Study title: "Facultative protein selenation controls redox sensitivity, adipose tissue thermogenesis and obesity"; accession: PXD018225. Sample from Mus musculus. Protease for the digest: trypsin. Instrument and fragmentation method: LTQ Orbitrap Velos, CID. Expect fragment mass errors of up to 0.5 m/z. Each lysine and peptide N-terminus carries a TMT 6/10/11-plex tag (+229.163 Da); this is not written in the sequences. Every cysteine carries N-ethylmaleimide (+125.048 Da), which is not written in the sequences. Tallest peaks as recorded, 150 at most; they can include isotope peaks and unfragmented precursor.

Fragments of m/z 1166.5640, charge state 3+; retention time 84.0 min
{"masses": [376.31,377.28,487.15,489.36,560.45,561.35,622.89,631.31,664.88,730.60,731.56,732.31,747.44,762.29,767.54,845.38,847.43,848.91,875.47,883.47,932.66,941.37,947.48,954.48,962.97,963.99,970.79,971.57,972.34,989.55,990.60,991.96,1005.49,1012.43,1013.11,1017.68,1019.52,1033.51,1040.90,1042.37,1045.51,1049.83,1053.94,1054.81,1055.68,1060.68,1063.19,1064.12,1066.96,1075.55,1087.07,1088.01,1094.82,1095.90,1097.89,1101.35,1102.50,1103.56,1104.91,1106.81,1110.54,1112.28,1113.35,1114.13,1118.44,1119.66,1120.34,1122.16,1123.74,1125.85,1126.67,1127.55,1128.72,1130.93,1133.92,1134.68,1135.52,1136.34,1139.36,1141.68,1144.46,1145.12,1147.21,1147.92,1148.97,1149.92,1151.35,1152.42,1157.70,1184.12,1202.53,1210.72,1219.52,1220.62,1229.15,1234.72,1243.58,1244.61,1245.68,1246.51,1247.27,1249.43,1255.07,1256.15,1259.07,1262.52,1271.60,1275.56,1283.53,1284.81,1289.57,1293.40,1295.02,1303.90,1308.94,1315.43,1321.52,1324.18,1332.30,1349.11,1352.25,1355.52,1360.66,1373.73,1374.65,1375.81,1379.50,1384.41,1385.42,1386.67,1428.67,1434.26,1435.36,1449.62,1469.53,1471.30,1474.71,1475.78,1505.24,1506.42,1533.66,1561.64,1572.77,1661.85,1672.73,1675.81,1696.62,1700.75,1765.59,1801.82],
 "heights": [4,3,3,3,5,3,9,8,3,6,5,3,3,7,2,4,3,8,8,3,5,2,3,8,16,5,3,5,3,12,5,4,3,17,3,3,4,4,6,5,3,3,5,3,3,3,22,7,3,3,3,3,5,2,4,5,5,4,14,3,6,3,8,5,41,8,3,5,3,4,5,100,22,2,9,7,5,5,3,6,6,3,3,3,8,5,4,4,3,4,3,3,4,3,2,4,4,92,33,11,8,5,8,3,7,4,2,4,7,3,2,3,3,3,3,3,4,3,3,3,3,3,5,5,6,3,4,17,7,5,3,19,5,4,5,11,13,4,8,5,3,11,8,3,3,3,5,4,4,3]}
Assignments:
mz,ion
1127.55,b15(2+)
1244.61,y11
1118.44,b15-H2O(2+)
1245.68,y11 M+1
1063.19,b14(2+)
1434.26,b22(2+)
1384.41,b21(2+)
1012.43,b13(2+)
962.97,b12(2+)
1474.71,y13
989.55,y8
1561.64,b25(2+)
622.89,y11(2+)
875.47,b5
848.91,b11(2+)
1505.24,b24(2+)
631.31,y4
954.48,b6-H2O
990.60,y8 M+1
1373.73,y12
1696.62,b11
1475.78,y13 M+1
845.38,y6
1533.66,b10
1801.82,y15
Suggested sequence: RMTEQPMMCAYCVTEPSAGSDVAAIK, probability 99%
Molecular formula: C143[13C]8H243N35[15N]2O47S5
Theoretical neutral mass: 3496.6575 Da
Precursor mass error: +3.6 ppm
Explained intensity: 46%
Bonds covered: 13 of 25
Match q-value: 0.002
Source protein: Medium-chain specific acyl-CoA dehydrogenase, mitochondrial (Acadm, P45952)
Peptide ends: one end was not made by the enzyme